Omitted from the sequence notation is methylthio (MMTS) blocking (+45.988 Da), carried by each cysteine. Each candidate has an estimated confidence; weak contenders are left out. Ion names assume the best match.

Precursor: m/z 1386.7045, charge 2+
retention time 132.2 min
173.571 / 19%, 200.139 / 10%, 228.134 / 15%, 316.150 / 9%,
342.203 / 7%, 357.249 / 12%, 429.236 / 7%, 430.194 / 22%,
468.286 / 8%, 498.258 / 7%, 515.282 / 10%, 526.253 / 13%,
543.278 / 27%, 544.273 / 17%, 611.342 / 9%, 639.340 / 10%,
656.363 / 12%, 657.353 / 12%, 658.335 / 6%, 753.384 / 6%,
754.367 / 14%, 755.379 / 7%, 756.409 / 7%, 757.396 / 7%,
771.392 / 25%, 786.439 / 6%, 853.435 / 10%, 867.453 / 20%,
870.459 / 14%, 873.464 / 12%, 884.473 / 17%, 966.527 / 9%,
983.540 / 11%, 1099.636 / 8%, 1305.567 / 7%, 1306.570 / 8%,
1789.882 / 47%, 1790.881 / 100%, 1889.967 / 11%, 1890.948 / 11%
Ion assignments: 357.249 -> y3 +PLK, 786.439 -> y7, 873.464 -> y8 +S, 1099.636 -> y10 +LL, 1789.882 -> y16, 228.134 -> b2 +NL, 430.194 -> b4 +SD, 543.278 -> b5 +L, 656.363 -> b6 +I, 771.392 -> b7 +D, 884.473 -> b8 +L, 983.540 -> b9 +V, 468.286 -> y4-NH3, 526.253 -> b5-NH3, 639.340 -> b6-NH3, 753.384 -> b7-H2O, 754.367 -> b7-NH3, 867.453 -> b8-NH3, 966.527 -> b9-NH3, 200.139 -> a2, 515.282 -> a5, 316.150 -> internal LSD, 342.203 -> internal DLI, 429.236 -> internal LSDL, 1790.881 -> y16 M+1
Ranking:
1. NLSDLIDLVPSLCEDLLSSVDQPLK	probable, 90%
Matched intensity: 74%
Measured neutral mass: 2771.394 Da

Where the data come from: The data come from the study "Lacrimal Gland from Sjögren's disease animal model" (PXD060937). Organism(s): Mus musculus. The study compares the lacrimal gland proteome of a mouse model of Sjögren's disease and aqueous-deficient dry eye with wild-type control mice. Lacrimal glands from 38-week-old male NOD-derived NOR/LtJ mice and age- and sex-matched BALB/c controls were analysed by label-free quantitative proteomics. Sample conditions: material: lacrimal gland; strain: NOR/LtJ (NOD-derived); health: Sjögren's disease model (dry eye); time: 38 weeks of age; extract: urea lysate, S-Trap tryptic digest. The digest was prepared with trypsin. The instrument was Orbitrap Fusion ETD, and the fragmentation method was HCD.